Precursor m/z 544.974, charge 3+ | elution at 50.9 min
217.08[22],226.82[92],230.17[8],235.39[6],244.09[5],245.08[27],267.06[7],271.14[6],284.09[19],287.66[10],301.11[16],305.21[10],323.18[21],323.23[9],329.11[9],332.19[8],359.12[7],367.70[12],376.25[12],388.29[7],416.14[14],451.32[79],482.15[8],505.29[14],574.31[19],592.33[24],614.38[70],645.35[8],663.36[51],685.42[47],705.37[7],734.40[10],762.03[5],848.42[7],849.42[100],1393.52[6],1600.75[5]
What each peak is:
- 217.08: int(ES)
- 305.21: whole tag
- 376.25: b1+
- 451.32: y1+
- 505.29: b2+
- 574.31: b3-H2O+
- 592.33: b3+
- 614.38: y2+
- 645.35: b4-H2O+
- 663.36: b4+
- 685.42: y3+
- 734.40: b5+
- 849.42: b6+
Peptide: [TMTpro]-AESAADVAYK[TMTpro] (99%)
Formula: C60[13C]14H119N13[15N]4O23 | Monoisotopic mass: 1631.9016 Da | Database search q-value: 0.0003 | Protein: Bdellovibrio beta-sandwich domain-containing protein (Bd1369, Q6MN91) | Position in protein: 247-256 | Organism: Bdellovibrio bacteriovorus | Precursor neutral mass: 1631.900 Da | Order taken from the database: none

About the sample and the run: The sample was obtained from Bdellovibrio bacteriovorus HD100. Cell pellets boiled in SDS/DTT, SP3 cleanup, trypsin digestion, TMTpro 18-plex labelling with pooled reference, high-pH reversed-phase prefractionation into 9 pools, nano-LC C18 DDA on Orbitrap with HCD. Sample conditions: strain: HD100 and K-12 MG1655; material: cell pellet; genotype: wild type; medium: Ca/HEPES buffer. Proteins were subjected to digestion with trypsin. The experiment used Orbitrap Fusion Lumos as its mass spectrometer.